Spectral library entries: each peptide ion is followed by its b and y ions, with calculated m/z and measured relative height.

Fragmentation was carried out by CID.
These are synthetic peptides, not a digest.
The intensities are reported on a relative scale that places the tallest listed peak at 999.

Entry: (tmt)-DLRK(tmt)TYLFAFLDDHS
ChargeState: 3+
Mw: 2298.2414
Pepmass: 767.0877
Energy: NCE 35
mzs: [243.109, 345.197, 358.136, 473.163, 536.848, 586.247, 618.379, 664.812, 674.921, 733.315, 748.456, 783.974, 804.352, 843.440, 857.508, 914.050, 951.421, 971.640, 978.033, 1029.077, 1064.505, 1072.688]
intensities: [32, 177, 48, 16, 16, 32, 48, 32, 81, 32, 644, 145, 16, 48, 403, 145, 48, 821, 370, 999, 32, 64]
annotation: ["y2", "b1", "y3", "y4", "b5^2", "y5", "b6^2", "y11^2", "b7^2", "y6", "b8^2", "b9^2", "y7", "y12^2", "b10^2", "b11^2", "y8", "b4", "y14^2", "b13^2", "y9", "b5"]

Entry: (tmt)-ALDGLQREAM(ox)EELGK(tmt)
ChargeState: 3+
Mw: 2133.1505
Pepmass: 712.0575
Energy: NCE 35
mzs: [433.297, 529.318, 546.381, 675.424, 794.896, 803.427, 804.466, 917.483]
intensities: [200, 699, 200, 100, 100, 999, 200, 100]
annotation: ["y2", "b3", "y3", "y4", "b12^2", "y12^2", "y5", "y14^2"]

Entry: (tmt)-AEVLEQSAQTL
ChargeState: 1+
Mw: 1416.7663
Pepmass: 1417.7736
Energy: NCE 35
mzs: [430.250, 529.318, 642.402, 771.445, 899.504, 986.536, 1057.573, 1185.631, 1286.679]
intensities: [90, 160, 210, 410, 509, 400, 380, 999, 589]
annotation: ["b2", "b3", "b4", "b5", "b6", "b7", "b8", "b9", "b10"]